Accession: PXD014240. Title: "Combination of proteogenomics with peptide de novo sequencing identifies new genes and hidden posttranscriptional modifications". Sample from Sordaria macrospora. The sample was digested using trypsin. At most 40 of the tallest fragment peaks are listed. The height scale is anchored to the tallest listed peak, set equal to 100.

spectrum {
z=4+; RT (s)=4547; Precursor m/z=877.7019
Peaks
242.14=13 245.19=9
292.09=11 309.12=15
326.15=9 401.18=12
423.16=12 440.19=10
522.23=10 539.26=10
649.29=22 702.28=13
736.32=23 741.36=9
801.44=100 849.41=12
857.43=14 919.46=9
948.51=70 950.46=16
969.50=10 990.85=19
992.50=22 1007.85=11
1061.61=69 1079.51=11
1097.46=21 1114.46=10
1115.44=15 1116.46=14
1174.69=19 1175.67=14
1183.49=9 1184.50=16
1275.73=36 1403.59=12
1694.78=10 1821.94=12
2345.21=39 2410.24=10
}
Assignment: NPNNVTLYQFM[+15.9949]GKDNVPFHTIIFPGTQLGTK - 90%
Chemical formula: C160H243N41O46S
Calculated monoisotopic mass: 3506.7657 Da
Precursor mass error: +3.7 ppm
Intensity explained: 46%
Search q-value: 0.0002
Protein match: methionine--tRNA ligase (SMACR_05195, A0A8S8ZUZ7)
Species: Sordaria macrospora
Precursor neutral mass: 3506.778 Da
Stretches of unproven order: N1-N3, T6-H19, P24-K31
Explained peaks:
y8	801.44
y9	948.51
y10	1061.61
y12	1275.73
y11	1174.69
b3-17	309.12
b4-17	423.16
b4	440.19
b5-17	522.23
b5	539.26
b3	326.15